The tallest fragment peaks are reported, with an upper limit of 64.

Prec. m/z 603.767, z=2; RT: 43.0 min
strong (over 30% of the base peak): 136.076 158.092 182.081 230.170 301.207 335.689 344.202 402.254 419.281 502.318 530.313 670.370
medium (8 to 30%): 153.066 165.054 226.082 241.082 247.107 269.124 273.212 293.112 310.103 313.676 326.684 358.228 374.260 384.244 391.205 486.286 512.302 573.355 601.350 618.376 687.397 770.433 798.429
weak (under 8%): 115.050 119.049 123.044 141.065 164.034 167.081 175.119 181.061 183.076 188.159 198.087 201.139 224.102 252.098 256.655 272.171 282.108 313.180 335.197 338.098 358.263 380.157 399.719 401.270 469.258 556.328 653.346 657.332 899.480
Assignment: (tmt)-ATQAS(ph)QEY (99%)
Modifications: a TMT 6/10/11-plex tag on the N-terminus and phosphorylation on S5
Elemental formula: C45[13C]4H77N11[15N]O21P
Share of listed intensity explained: 49%
Bonds covered: 5 of 7
Species: Homo sapiens
Observed mass: 1205.519 Da
Stretches of unproven order: S5-E7
Fragment matches: 182.08 = y1 | 301.21 = b1 | 402.25 = b2 | 530.31 = b3 | 601.35 = b4 | 293.11 = y2-H2O | 384.24 = b2-H2O | 512.30 = b3-H2O | 670.37 = b5-H3PO4 | 798.43 = b6-H3PO4 | 273.21 = a1 | 374.26 = a2 | 502.32 = a3 | 573.36 = a4 | 136.08 = imm. Y | 230.17 = whole tag

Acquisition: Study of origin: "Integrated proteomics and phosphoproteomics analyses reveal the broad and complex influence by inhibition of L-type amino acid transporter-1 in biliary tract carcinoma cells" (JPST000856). The sample was taken from Homo sapiens. Sample details: strain: KKU-100; material: biliary tract cancer cells; extract: IMAC phosphopeptide enrichment. Proteolysis was carried out with trypsin. The instrument was Q Exactive.